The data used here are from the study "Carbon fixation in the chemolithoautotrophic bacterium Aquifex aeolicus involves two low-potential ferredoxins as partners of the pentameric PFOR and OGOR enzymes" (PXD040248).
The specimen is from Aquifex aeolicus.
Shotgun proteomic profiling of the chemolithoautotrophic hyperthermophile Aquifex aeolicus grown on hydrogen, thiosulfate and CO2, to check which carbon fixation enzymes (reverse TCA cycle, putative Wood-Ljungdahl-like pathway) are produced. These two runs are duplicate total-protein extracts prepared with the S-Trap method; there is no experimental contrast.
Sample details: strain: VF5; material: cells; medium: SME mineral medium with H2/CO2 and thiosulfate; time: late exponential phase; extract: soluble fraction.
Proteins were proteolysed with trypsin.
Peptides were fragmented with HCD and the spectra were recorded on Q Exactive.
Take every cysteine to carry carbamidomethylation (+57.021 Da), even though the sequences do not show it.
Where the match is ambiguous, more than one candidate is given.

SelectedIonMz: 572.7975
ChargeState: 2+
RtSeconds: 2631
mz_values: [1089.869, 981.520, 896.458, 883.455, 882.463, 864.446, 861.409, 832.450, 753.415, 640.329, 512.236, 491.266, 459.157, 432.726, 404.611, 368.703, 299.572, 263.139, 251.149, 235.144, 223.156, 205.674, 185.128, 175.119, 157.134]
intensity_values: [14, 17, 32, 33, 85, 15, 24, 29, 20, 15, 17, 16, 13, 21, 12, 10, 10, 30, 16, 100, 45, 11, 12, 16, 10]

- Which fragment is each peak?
  y4	512.236
y5 +K	640.329
y6 +L	753.415
y7 +E	882.463
y8 +V	981.520
y8++	491.266
b2 +YV	263.139
y6-NH3++	368.703
y7-H2O	864.446
y7-H2O++	432.726
a2	235.144

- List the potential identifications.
  - YVELKDSYK - 0.99